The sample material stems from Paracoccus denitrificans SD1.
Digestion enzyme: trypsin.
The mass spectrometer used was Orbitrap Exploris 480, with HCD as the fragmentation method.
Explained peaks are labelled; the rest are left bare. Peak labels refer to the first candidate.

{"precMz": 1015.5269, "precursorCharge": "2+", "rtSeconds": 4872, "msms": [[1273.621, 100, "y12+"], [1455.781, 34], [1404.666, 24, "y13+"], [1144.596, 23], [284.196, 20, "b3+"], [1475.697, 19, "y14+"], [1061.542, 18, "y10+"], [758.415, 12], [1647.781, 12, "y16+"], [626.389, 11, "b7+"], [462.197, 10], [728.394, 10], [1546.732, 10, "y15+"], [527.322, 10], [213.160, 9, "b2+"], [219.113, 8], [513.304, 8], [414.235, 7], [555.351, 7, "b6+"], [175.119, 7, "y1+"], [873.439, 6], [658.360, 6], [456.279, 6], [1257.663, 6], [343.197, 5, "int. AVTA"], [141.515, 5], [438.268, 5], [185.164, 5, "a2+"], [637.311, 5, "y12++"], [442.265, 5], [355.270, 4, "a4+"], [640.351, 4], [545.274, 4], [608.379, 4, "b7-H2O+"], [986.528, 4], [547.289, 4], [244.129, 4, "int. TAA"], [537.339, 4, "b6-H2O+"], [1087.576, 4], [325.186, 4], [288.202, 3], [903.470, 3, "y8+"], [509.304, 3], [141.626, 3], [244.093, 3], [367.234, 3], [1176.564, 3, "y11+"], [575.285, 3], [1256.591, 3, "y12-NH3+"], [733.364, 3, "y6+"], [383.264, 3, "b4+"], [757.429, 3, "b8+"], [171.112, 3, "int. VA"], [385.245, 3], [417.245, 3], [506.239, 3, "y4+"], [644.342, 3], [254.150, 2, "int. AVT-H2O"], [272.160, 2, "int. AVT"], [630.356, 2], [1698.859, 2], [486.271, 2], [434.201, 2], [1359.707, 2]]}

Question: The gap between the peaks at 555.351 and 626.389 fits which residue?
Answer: It works out to 71.038, which fits alanine (A) (residue mass 71.037).

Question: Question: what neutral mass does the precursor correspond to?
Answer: 2029.039 Da, which is the difference m/z − 1.00728 multiplied by 2.

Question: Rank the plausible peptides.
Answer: IVAVTAAMPDGTGLNLMAER [near certain]

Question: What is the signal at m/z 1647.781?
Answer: m/z 1647.781 is assigned as y16+, that is, the last 16 residues (TAAMPDGTGLNLMAER), charge 1+.

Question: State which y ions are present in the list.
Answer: y1, y4, y6, y8, y10, y11, y12, y13, y14, y15 and y16.

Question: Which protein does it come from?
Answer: 1-deoxy-D-xylulose-5-phosphate synthase (dxs, A1AZ20), residues 344 to 363.

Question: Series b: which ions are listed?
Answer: b2, b3, b4, b6, b7 and b8.